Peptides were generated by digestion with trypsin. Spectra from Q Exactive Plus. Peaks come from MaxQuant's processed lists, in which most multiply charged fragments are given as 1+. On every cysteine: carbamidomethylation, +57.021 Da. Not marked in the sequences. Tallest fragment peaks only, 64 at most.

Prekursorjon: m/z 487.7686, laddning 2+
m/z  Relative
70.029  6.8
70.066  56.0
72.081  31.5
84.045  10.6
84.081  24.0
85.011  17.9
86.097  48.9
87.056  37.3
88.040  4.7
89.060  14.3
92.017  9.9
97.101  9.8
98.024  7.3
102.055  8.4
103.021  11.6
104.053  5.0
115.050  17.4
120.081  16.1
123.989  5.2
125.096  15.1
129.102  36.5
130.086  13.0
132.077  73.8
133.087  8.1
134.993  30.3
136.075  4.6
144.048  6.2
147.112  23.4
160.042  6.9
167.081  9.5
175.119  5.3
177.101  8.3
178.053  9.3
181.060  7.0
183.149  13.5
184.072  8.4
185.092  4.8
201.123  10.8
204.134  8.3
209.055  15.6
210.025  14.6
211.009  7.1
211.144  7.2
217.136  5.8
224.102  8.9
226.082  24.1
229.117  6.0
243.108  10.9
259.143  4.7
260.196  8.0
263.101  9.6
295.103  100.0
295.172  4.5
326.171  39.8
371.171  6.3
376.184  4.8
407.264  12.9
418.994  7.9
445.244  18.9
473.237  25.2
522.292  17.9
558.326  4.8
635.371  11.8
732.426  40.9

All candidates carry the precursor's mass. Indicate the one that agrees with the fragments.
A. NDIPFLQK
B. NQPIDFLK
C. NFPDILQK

Answer: B

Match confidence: 99%
Identified fragments: P immonium = 70.066, Q-NH3 immonium = 84.045, K-NH3 immonium = 84.081, L/I immonium = 86.097, a1 = 87.056, D immonium = 88.040, F immonium = 120.081, y1-H2O = 129.102, y1-NH3 = 130.086, y1 = 147.112, b2-NH3 = 226.082, b2 = 243.108, y2 = 260.196, int(PID) = 326.171, int(IDF) = 376.184, y3 = 407.264, int(PIDF) = 473.237, y4 = 522.292, y5 = 635.371, y6 = 732.426